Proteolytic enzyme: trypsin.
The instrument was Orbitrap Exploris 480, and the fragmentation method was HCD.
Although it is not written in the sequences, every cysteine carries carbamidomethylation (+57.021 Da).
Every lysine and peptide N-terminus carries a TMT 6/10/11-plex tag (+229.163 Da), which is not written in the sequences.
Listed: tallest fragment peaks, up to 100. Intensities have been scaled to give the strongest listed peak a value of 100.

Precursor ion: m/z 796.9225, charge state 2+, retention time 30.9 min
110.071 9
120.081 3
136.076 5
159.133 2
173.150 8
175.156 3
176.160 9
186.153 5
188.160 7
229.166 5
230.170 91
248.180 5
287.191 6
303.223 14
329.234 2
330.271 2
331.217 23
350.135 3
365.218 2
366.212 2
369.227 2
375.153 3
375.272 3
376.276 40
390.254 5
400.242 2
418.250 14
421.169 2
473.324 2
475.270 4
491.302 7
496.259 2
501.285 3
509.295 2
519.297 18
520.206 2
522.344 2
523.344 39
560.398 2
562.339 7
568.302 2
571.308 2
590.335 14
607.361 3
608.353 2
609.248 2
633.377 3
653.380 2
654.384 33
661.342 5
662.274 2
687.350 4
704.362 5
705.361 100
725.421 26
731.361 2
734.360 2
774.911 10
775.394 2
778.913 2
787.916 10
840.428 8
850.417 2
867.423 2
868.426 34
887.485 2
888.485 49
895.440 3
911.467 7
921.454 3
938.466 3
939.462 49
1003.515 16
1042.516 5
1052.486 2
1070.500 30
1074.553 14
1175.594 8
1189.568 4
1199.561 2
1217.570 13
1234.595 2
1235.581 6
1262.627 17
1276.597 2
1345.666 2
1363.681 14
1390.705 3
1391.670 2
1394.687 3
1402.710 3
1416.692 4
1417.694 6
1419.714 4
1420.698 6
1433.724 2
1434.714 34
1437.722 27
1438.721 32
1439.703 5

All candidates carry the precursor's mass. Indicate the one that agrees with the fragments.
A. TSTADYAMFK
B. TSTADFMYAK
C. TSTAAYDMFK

Candidate A: TSTADYAMFK. Matched fragment ions of the b and y series: 18 for A, 12 for B and 14 for C.

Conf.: 0.99
Annotation:
imm(F) 120.081
imm(Y) 136.076
tag ion 230.170
a1 303.223
b1 331.217
ADY internal 350.135
STAD internal 375.153
y1 376.276
a2 390.254
b2-H2O 400.242
b2 418.250
ADYA internal 421.169
a3 491.302
b3-H2O 501.285
b3 519.297
y2 523.344
a4 562.339
b4 590.335
y3 654.384
b5-H2O 687.350
b5 705.361
y4 725.421
p-H2O^2 787.916
a6 840.428
b6-H2O 850.417
b6 868.426
y5 888.485
a7 911.467
b7-H2O 921.454
b7 939.462
y6 1003.515
b8-H2O 1052.486
b8 1070.500
y7 1074.553
y8 1175.594
a9 1189.568
b9-H2O 1199.561
b9 1217.570
y9 1262.627